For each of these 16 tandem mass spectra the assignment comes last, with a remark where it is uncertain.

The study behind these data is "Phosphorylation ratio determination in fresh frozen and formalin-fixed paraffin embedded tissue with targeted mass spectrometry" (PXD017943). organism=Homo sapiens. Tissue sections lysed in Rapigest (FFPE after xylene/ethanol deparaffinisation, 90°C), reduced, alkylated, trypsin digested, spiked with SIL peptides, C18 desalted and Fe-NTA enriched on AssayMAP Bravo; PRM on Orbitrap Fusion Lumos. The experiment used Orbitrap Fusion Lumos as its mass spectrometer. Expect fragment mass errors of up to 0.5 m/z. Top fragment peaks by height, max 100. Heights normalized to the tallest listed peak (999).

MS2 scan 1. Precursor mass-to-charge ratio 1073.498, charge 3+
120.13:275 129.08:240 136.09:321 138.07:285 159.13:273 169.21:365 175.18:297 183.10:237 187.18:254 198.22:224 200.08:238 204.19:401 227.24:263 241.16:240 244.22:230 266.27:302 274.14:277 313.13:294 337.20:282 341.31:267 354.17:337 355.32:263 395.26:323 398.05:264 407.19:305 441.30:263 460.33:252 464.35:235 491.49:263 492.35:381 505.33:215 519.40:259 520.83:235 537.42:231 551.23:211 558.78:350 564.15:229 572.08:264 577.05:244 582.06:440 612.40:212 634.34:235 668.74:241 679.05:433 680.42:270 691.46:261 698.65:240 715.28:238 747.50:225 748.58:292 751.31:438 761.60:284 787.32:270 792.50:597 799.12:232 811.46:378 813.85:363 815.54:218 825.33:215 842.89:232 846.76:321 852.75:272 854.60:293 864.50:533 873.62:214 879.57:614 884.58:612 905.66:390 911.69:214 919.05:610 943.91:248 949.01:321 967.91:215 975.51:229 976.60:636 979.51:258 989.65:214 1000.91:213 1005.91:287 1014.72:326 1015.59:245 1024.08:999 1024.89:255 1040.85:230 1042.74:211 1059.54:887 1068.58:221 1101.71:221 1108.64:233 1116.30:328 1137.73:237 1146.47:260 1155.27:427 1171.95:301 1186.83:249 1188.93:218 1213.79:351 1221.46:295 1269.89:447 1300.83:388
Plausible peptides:
  ASGSLS[+79.9663]PPILAPLS[+79.9663]PGAEISPHDLSLESC[+57.0215]R - likely, 70%
  ASGS[+79.9663]LSPPILAPLS[+79.9663]PGAEISPHDLSLESC[+57.0215]R - long shot, 20%
  AS[+79.9663]GSLSPPILAPLS[+79.9663]PGAEISPHDLSLESC[+57.0215]R - long shot, 5%
Identified fragments under the best match:
b2	159.13
y1	175.18
b3-H2O	198.22
y4	551.23
y9++	558.78
b7	680.42
y6	751.31
b9-H3PO4	792.50
b18-H3PO4++	854.60
y7	864.50
y24+++	879.57
y16++	884.58
b10-H3PO4	905.66
y17-H3PO4++	919.05
y17++	967.91
y18-H3PO4++ or a10	975.51
b11-H3PO4	976.60
y8	979.51
y20++	1108.64
y21-H3PO4++ or y9	1116.30
b13-H3PO4	1186.83
y10	1213.79
y23-H3PO4++ or y22++	1221.46
y11	1300.83

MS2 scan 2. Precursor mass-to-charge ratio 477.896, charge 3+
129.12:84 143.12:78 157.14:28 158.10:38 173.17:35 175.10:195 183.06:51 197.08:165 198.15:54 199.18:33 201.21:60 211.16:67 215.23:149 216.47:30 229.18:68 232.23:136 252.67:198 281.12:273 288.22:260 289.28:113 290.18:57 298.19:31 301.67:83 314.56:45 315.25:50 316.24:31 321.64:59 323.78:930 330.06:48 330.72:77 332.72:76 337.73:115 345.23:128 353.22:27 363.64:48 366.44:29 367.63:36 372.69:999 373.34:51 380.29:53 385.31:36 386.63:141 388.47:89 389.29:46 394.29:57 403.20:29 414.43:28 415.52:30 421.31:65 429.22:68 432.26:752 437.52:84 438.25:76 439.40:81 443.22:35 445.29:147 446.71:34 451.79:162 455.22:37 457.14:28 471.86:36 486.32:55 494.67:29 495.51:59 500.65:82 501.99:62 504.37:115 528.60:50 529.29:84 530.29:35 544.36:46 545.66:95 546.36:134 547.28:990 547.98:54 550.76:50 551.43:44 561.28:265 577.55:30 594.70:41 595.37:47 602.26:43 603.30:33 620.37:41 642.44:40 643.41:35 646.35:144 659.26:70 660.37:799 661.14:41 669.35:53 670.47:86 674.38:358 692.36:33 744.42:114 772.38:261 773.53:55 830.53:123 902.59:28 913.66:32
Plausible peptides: no confident match

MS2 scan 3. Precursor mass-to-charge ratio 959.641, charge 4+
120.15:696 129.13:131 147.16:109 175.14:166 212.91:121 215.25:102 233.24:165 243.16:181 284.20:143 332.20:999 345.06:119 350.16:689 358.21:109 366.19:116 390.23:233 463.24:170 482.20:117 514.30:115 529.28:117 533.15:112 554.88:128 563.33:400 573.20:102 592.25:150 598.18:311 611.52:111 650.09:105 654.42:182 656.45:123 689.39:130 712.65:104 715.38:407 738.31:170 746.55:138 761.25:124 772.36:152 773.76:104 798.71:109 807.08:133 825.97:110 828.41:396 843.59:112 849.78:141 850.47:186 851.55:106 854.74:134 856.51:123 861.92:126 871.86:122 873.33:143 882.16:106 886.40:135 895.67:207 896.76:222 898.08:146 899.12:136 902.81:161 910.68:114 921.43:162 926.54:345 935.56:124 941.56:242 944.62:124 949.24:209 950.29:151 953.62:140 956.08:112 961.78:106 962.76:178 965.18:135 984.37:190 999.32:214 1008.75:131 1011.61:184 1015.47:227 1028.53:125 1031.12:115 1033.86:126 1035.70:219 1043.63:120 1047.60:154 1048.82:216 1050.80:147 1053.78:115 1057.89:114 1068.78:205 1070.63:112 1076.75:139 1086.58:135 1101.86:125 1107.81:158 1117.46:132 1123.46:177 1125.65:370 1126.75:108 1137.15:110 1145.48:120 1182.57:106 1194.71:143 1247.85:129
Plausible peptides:
  DSFIENS[+79.9663]SSNC[+57.0215]TSGSSKPNS[+79.9663]PSIS[+79.9663]PSILSNTEHK - toss-up, 40%
  DSFIENSSSNC[+57.0215]T[+79.9663]SGSSKPNS[+79.9663]PSIS[+79.9663]PSILSNTEHK - long shot, 20%
  DSFIENS[+79.9663]SSNC[+57.0215]TSGSSKPNSPS[+79.9663]IS[+79.9663]PSILSNTEHK - long shot, 10%
  DSFIENSSSNC[+57.0215]T[+79.9663]SGSSKPNSPS[+79.9663]IS[+79.9663]PSILSNTEHK - long shot, 5%
Identified fragments under the best match:
immonium F	120.15
y1-H2O	129.13
y1	147.16
a2	175.14
y2	284.20
b3-H2O	332.20
b3	350.16
b4	463.24
y4	514.30
y10++	563.33
b5	592.25
y11-H3PO4++	598.18
y6	715.38
y7	828.41
b7	873.33
y8	941.56
y17++	984.37
y9	1028.53
b21-H3PO4++	1123.46
y10	1125.65
y10 13C	1126.75
y11-H3PO4	1194.71

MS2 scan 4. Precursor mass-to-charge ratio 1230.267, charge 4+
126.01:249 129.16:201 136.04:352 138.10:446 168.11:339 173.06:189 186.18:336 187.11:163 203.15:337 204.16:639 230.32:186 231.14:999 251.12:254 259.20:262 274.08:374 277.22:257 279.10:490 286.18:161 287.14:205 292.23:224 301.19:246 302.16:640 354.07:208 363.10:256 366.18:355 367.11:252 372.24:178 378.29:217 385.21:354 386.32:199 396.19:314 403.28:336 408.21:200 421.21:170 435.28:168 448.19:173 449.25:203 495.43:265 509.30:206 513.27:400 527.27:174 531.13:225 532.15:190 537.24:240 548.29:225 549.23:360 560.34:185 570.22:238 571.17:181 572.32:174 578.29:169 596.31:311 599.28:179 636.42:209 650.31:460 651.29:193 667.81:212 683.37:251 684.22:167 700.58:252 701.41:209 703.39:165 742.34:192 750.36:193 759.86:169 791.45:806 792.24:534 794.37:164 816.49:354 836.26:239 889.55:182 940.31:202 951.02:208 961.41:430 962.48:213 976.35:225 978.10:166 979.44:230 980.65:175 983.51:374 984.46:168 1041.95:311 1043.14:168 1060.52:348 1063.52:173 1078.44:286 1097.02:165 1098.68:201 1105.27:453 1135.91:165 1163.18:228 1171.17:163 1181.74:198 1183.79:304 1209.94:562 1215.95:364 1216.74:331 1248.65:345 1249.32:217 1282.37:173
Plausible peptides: not identified

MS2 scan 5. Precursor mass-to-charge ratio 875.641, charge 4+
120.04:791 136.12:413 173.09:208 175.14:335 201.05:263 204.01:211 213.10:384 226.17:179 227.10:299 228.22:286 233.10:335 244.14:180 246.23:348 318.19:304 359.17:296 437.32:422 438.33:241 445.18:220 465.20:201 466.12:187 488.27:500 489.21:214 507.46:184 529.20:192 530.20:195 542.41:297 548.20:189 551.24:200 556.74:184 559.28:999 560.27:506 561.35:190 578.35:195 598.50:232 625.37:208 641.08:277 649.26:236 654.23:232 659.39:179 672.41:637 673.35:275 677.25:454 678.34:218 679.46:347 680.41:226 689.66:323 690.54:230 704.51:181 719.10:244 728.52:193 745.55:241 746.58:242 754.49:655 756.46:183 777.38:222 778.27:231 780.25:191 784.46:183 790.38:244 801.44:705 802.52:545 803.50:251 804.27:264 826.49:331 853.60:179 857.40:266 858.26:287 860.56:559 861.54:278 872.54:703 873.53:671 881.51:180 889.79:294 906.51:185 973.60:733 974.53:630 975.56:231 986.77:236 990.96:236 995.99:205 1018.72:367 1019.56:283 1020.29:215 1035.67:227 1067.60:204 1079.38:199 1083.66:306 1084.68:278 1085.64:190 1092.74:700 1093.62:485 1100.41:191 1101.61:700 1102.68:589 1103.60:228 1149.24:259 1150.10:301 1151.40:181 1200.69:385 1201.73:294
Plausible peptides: no reliable match

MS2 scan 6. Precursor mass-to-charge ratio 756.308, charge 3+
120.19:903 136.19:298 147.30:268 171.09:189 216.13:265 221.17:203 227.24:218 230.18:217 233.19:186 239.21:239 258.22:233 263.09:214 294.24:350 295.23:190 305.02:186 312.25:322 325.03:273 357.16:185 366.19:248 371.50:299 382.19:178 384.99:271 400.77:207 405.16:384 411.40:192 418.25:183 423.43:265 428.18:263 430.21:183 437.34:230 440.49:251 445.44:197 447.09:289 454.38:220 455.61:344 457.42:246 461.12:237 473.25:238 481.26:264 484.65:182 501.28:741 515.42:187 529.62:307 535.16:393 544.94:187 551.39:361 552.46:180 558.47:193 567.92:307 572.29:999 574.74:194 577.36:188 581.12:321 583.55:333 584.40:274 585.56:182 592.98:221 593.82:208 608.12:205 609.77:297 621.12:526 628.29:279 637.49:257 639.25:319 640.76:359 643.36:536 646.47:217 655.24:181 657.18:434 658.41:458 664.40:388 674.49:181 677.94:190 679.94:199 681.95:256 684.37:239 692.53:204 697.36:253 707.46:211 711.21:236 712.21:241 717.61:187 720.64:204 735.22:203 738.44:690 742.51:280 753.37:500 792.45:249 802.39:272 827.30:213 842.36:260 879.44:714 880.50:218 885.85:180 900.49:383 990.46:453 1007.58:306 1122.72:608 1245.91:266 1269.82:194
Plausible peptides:
  AT[+79.9663]S[+79.9663]NVFAM[+15.9949]FDQSQIQEFK - near certain, 99%
Identified fragments:
immonium F	120.19
y1	147.30
y2	294.24
y3	423.43
y7++	440.49
b5-H3PO4	535.16
y4	551.39
y5	664.40
b12++	738.44
b7-H3PO4 or b13-H3PO4++	753.37
y6	792.45
b13++	802.39
y7	879.44
y7 13C	880.50
b8-H3PO4	900.49
y8	1007.58
y9	1122.72
y10	1269.82

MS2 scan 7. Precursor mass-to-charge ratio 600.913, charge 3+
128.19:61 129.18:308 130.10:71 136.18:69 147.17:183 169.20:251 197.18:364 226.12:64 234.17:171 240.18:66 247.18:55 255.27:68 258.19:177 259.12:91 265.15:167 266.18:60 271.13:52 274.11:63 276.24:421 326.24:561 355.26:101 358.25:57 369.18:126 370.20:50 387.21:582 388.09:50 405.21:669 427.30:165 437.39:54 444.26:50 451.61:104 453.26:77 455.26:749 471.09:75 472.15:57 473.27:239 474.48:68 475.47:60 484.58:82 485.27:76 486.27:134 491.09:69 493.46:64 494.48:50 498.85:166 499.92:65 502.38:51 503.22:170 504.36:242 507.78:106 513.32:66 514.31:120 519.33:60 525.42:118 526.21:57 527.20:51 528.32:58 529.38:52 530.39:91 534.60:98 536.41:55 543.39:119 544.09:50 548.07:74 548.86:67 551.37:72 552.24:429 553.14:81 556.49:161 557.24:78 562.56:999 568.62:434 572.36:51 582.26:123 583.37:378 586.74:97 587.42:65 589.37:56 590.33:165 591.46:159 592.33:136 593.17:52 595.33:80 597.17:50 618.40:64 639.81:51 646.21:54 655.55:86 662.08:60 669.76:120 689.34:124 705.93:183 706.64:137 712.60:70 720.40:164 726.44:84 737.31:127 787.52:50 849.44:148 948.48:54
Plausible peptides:
  EYTHSHVC[+57.0215]VSAS[+79.9663]ESK - likely, 70%
  EYTHSHVC[+57.0215]VSASES[+79.9663]K - long shot, 15%
  EYTHSHVC[+57.0215]VS[+79.9663]ASESK - long shot, 10%
Identified fragments under the best match:
y1-H2O	129.18
immonium Y	136.18
y1	147.17
y2	234.17
a2	265.15
b8-H2O++	498.85
y5-H3PO4 or a4	503.22
b8++	507.78
y4	530.39
y10-H3PO4++	543.39
b14+++ or y14-H2O+++	552.24
p-H3PO4+++	568.62
y11-H3PO4++	586.74
y6-H3PO4 or a5	590.33
b5	618.40
y12-H3PO4++	655.55
y7-H3PO4	689.34
y13-H3PO4++	705.93
b6-H2O	737.31
y8-H3PO4	849.44
y9-H3PO4	948.48

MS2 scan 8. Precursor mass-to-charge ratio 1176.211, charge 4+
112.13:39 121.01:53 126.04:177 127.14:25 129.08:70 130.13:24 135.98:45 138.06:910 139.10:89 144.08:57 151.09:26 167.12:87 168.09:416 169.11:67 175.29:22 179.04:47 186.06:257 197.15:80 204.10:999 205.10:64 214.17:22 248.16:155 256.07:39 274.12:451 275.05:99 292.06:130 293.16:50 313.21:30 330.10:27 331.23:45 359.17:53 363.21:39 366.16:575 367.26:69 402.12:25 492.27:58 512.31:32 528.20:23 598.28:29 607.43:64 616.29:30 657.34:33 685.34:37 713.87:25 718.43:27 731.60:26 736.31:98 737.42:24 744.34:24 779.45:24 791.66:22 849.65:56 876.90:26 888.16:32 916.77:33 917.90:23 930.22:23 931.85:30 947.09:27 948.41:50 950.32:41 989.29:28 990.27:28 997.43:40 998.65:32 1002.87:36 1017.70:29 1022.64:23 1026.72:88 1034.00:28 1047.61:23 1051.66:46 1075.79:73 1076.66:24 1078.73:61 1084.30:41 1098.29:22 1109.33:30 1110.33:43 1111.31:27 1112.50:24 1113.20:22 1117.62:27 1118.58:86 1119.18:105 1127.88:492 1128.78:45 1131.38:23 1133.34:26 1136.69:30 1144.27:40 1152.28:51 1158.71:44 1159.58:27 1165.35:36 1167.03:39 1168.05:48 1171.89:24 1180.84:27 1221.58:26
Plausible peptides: unknown

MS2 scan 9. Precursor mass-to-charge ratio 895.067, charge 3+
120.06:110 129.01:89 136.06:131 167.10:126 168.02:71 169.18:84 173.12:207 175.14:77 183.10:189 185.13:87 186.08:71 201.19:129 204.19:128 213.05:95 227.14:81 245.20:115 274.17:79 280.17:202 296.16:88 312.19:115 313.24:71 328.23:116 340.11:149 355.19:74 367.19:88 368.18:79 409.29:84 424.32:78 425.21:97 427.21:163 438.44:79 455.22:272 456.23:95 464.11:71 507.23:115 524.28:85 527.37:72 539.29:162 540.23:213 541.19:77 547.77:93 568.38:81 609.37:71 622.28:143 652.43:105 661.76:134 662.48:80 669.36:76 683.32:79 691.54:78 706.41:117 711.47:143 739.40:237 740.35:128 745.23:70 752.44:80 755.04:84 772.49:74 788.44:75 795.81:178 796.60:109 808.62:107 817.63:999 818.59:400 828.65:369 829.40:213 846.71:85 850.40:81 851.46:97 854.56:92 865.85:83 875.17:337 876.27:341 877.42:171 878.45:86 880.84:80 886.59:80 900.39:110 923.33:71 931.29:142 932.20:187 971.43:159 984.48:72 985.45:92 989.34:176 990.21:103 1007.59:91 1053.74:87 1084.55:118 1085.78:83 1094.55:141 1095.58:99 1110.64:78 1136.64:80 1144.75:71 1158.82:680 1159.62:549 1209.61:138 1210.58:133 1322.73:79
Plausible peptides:
  SLPS[+79.9663]LEDIDPDVLDSMHSLGC[+57.0215]FR - likely, 80%
  S[+79.9663]LPSLEDIDPDVLDSMHSLGC[+57.0215]FR - long shot, 15%
Identified fragments under the best match:
immonium F	120.06
a2	173.12
y1	175.14
b2-H2O	183.10
b2	201.19
b3-H2O	280.17
b4-H3PO4	367.19
y4	539.29
b6-H3PO4	609.37
y5	652.43
y11++	661.76
y12++	711.47
y6	739.40
y6 13C	740.35
y14++	817.63
y21+++	828.65
y15++	875.17
y7	876.27
y7 13C	877.42
y17++ or y8-H2O	989.34
y8	1007.59
y18++	1053.74
y9	1094.55
y9 13C	1095.58
y20-H3PO4++	1144.75
y10	1209.61
y10 13C	1210.58
y11	1322.73

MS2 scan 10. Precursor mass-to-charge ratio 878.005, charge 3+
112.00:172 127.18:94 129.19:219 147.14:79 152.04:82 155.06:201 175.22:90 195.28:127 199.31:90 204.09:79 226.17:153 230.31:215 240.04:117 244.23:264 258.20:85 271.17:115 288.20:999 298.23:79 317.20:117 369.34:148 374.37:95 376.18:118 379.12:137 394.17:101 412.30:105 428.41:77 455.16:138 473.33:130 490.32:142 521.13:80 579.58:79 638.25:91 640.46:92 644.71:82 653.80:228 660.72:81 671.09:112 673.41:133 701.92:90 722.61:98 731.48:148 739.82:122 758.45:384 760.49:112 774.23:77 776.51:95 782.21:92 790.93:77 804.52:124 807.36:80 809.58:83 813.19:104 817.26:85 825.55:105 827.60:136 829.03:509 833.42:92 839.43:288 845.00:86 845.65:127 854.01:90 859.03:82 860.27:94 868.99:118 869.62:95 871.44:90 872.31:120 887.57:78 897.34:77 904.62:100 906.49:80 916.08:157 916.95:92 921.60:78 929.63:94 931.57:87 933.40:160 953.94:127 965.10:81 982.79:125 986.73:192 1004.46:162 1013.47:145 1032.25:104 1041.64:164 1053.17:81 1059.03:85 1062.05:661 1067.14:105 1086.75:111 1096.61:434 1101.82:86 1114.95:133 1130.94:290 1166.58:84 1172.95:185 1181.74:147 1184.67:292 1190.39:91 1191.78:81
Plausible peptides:
  GPTSS[+79.9663]PC[+57.0215]EEEGDEGEEDRTSDLR - likely, 75%
  GPT[+79.9663]SSPC[+57.0215]EEEGDEGEEDRTSDLR - long shot, 10%
  GPTS[+79.9663]SPC[+57.0215]EEEGDEGEEDRTSDLR - long shot, 10%
Identified fragments under the best match:
a2	127.18
b2	155.06
y1	175.22
y2	288.20
y4	490.32
y15+++	579.58
y11++	653.80
y13++	739.82
y14++	804.52
p-H3PO4+++	845.65
y15++	868.99
p-H2O+++	872.31
y16++	933.40
y17++	1013.47
y18++	1062.05
y19-H3PO4++	1096.61
b21++	1172.95

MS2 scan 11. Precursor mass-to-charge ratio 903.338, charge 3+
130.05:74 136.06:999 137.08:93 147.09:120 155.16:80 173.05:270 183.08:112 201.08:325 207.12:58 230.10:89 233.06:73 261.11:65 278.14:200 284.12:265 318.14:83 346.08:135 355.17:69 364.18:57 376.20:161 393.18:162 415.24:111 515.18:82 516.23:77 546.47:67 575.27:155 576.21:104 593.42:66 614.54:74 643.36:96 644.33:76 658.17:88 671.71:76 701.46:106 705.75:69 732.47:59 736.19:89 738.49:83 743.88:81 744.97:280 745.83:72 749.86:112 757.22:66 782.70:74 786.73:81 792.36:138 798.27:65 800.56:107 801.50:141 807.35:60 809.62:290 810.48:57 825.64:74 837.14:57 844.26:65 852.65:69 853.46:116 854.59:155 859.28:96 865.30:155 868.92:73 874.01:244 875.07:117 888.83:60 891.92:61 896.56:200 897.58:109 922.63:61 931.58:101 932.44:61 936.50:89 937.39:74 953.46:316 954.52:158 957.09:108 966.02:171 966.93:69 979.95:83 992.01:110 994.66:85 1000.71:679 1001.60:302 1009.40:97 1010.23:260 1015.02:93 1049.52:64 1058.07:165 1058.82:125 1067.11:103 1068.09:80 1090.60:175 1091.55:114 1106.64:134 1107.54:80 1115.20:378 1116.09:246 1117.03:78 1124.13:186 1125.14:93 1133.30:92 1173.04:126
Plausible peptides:
  EAYNDSS[+79.9663]DEESSSHHGPGVQC[+57.0215]AHQ - toss-up, 60%
  EAYNDS[+79.9663]SDEESSSHHGPGVQC[+57.0215]AHQ - long shot, 20%
  EAYNDSSDEES[+79.9663]SSHHGPGVQC[+57.0215]AHQ - long shot, 10%
Identified fragments under the best match:
y1-NH3	130.05
immonium Y	136.06
y1	147.09
a2	173.05
b2-H2O	183.08
b2	201.08
y2	284.12
y3	355.17
b3	364.18
y4	515.18
b5-H2O	575.27
y5	643.36
y13++	701.46
y14++	744.97
y16++	874.01
y8	896.56
y8 13C	897.58
y17++	931.58
y9	953.46
y9 13C	954.52
y18-H3PO4++	966.02
y19-H3PO4++	1009.40
y18++	1015.02
y19-H2O++	1049.52
y20-H3PO4++	1067.11
y10	1090.60
y10 13C	1091.55
y21-H3PO4++	1124.13
y21++	1173.04

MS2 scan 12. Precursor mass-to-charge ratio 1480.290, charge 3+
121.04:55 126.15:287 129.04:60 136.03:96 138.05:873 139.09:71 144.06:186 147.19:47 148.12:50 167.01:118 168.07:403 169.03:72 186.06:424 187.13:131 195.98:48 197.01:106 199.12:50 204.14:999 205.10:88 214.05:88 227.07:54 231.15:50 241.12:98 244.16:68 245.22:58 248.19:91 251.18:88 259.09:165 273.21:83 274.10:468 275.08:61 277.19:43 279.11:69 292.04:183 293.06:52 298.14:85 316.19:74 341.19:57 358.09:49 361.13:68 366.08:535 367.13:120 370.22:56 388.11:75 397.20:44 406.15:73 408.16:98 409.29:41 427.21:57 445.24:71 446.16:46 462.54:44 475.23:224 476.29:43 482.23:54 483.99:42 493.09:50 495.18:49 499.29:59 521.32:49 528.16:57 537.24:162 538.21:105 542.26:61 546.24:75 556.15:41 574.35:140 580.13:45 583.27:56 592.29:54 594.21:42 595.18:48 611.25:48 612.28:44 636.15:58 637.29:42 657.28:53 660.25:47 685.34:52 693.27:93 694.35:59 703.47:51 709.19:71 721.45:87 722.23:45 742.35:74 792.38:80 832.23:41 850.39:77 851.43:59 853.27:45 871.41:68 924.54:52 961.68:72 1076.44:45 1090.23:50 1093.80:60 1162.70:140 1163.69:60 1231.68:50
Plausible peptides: none found

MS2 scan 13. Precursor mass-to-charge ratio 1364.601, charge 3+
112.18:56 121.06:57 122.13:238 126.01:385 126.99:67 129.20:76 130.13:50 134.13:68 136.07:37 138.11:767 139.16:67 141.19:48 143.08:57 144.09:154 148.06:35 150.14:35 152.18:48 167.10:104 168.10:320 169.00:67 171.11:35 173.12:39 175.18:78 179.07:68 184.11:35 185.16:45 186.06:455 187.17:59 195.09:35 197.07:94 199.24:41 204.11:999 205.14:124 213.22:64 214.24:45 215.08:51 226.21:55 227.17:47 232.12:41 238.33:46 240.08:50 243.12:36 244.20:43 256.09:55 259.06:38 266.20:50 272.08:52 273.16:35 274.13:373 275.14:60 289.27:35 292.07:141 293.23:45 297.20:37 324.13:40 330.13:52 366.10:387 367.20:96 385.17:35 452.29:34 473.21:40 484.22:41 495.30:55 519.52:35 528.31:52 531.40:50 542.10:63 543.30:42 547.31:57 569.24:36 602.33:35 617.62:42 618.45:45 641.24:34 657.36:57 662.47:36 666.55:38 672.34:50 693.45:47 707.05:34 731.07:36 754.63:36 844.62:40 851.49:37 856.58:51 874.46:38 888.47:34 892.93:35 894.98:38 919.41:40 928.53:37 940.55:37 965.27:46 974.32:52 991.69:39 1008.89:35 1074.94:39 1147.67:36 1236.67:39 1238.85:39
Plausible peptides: unassigned

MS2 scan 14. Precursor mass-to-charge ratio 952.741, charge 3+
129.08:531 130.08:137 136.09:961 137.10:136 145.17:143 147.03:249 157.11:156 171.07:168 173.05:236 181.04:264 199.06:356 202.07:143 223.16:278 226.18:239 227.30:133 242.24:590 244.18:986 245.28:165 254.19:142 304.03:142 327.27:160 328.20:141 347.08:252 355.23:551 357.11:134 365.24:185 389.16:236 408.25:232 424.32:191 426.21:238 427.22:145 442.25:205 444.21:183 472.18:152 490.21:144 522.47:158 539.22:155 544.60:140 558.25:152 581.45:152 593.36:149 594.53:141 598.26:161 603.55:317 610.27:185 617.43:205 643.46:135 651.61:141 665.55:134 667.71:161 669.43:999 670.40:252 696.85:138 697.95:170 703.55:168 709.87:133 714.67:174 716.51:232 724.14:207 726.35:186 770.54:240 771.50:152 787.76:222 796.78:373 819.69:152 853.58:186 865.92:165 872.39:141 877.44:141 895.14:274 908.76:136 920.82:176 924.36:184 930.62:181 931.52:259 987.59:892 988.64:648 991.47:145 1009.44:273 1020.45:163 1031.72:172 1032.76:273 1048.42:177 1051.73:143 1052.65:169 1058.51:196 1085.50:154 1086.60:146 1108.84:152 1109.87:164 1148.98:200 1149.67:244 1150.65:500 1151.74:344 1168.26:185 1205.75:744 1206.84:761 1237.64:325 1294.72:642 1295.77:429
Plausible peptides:
  TAS[+79.9663]ISSS[+79.9663]PSEGTPTVGSYGC[+57.0215]TPQSLPK - long shot, 30%
  TAS[+79.9663]ISSSPSEGT[+79.9663]PTVGSYGC[+57.0215]TPQSLPK - long shot, 10%
  TAS[+79.9663]ISSSPS[+79.9663]EGTPTVGSYGC[+57.0215]TPQSLPK - long shot, 10%
  TASISSS[+79.9663]PSEGT[+79.9663]PTVGSYGC[+57.0215]TPQSLPK - long shot, 10%
Identified fragments under the best match:
y1-H2O	129.08
immonium Y	136.09
a2	145.17
y1	147.03
y2-H2O	226.18
b3-H3PO4	242.24
y2	244.18
b4-H3PO4	355.23
b5-H3PO4	442.25
y4	444.21
y6	669.43
y6 13C	670.40
y7	770.54
y7 13C	771.50
y15++	796.78
y8	930.62
y9	987.59
y9 13C	988.64
b10-H3PO4	1009.44
y10	1150.65
y10 13C	1151.74
b23++	1206.84
y11	1237.64
y12	1294.72
y12 13C	1295.77

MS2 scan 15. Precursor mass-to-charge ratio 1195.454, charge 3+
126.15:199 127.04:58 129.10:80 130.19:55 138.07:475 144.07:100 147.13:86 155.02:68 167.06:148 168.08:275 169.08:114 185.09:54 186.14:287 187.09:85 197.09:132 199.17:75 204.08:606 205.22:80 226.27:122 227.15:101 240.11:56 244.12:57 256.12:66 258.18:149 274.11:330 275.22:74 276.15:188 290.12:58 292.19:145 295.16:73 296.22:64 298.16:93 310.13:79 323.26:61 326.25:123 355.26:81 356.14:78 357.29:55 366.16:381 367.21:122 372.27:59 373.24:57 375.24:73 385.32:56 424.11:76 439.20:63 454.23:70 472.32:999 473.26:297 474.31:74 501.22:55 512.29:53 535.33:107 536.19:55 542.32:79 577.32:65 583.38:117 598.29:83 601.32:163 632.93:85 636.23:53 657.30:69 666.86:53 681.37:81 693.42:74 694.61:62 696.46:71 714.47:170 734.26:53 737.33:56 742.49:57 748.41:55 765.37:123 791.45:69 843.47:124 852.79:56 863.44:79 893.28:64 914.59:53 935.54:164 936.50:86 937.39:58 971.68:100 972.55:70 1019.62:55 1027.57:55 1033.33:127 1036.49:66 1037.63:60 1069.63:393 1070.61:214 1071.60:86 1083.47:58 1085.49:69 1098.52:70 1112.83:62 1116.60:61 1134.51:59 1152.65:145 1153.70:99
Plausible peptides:
  GPAES[+79.9663]PDEGITTT[+79.9663]EGEGEC[+57.0215]EQT[+79.9663]PEELEPVEK - toss-up, 50%
  GPAES[+79.9663]PDEGITT[+79.9663]TEGEGEC[+57.0215]EQT[+79.9663]PEELEPVEK - long shot, 35%
  GPAES[+79.9663]PDEGIT[+79.9663]TTEGEGEC[+57.0215]EQT[+79.9663]PEELEPVEK - long shot, 10%
Identified fragments under the best match:
y1-H2O	129.10
y1	147.13
b2	155.02
b3	226.27
y2-H2O	258.18
y2	276.15
b4	355.26
y3	375.24
b5-H3PO4	424.11
y4	472.32
y4 13C	473.26
y9++	535.33
y5-H2O	583.38
y5	601.32
b7-H3PO4	636.23
y6-H2O	696.46
y6	714.47
b7	734.26
b8-H3PO4	765.37
y7	843.47
b8	863.44
b10-H3PO4	935.54
b10-H3PO4 13C	936.50
y17-H3PO4++	971.68
b10	1033.33
b11-H3PO4	1036.49
y9	1069.63
y9 13C	1070.61
b11	1134.51
y10-H3PO4	1152.65
y10-H3PO4 13C	1153.70

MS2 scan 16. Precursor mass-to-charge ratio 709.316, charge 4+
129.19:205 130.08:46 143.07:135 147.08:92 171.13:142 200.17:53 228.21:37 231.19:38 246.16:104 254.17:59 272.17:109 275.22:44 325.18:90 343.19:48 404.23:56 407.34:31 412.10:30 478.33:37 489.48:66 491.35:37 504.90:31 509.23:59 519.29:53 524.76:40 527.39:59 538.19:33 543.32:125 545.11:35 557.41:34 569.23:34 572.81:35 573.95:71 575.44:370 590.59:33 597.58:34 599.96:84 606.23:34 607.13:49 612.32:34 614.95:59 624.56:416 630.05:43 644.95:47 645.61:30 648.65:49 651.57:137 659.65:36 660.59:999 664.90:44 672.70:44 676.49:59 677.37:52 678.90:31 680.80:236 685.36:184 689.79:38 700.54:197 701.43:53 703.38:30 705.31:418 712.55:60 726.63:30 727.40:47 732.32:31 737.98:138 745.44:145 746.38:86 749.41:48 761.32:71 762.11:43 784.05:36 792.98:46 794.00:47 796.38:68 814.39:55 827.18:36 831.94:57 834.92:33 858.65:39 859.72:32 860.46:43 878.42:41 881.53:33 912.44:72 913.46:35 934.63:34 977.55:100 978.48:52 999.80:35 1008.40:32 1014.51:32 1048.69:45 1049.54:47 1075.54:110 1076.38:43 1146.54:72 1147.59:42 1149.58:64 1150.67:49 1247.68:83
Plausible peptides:
  KY[+79.9663]GT[+79.9663]HLLISATLGGEEALTM[+15.9949]YM[+15.9949]DK - toss-up, 50%
  KYGTHLLIS[+79.9663]AT[+79.9663]LGGEEALTM[+15.9949]YM[+15.9949]DK - long shot, 30%
  KYGT[+79.9663]HLLIS[+79.9663]ATLGGEEALTM[+15.9949]YM[+15.9949]DK - long shot, 10%
  KYGTHLLIS[+79.9663]ATLGGEEALT[+79.9663]M[+15.9949]YM[+15.9949]DK - long shot, 5%
Identified fragments under the best match:
y1-H2O	129.19
y1	147.08
b5-H3PO4++	325.18
b10-H3PO4++	573.95
b11-H3PO4++	624.56
y11++	660.59
b12-H3PO4++	680.80
b14-H3PO4++	737.98
y13++	745.44
b9-H3PO4	1075.54
b9-H3PO4 13C	1076.38
b10-H3PO4	1146.54
b10-H3PO4 13C	1147.59
b11-H3PO4	1247.68